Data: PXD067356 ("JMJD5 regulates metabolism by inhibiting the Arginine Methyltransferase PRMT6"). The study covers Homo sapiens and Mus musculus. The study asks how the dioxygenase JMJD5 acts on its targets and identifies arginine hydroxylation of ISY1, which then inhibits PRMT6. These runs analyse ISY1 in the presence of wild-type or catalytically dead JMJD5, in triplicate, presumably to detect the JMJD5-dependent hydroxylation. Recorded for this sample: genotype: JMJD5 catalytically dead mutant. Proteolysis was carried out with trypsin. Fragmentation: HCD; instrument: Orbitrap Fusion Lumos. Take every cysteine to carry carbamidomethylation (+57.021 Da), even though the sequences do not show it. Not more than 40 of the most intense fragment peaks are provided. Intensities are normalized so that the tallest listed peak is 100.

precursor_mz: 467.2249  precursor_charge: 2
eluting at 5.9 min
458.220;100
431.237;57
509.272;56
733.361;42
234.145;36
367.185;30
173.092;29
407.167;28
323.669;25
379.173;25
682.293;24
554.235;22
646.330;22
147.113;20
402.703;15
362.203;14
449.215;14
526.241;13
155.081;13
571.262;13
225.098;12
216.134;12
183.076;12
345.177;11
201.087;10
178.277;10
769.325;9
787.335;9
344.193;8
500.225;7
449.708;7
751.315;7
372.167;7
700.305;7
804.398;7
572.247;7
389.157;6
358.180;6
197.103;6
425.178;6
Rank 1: EASHFQSK 0.99
Explained intensity: 78%
Bond coverage: 7 of 7
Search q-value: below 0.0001
Order taken from the database: none
Ion assignments: 147.11 -> y1 +K | 234.15 -> y2 +S | 362.20 -> y3 +Q | 509.27 -> y4 +F | 646.33 -> y5 +H | 323.67 -> y5++ | 733.36 -> y6 +S | 367.19 -> y6++ | 804.40 -> y7 +A | 402.70 -> y7++ | 201.09 -> b2 +EA | 425.18 -> b4 +SH | 572.25 -> b5 +F | 700.31 -> b6 +Q | 787.34 -> b7 +S | 216.13 -> y2-H2O | 344.19 -> y3-H2O | 345.18 -> y3-NH3 | 358.18 -> y6-H2O++ | 183.08 -> b2-H2O | 407.17 -> b4-H2O | 554.24 -> b5-H2O | 682.29 -> b6-H2O | 769.33 -> b7-H2O | 173.09 -> a2 | 458.22 -> parent-H2O++ | 197.10 -> internal SH-CO | 225.10 -> internal SH | 372.17 -> internal SHF | 500.23 -> internal SHFQ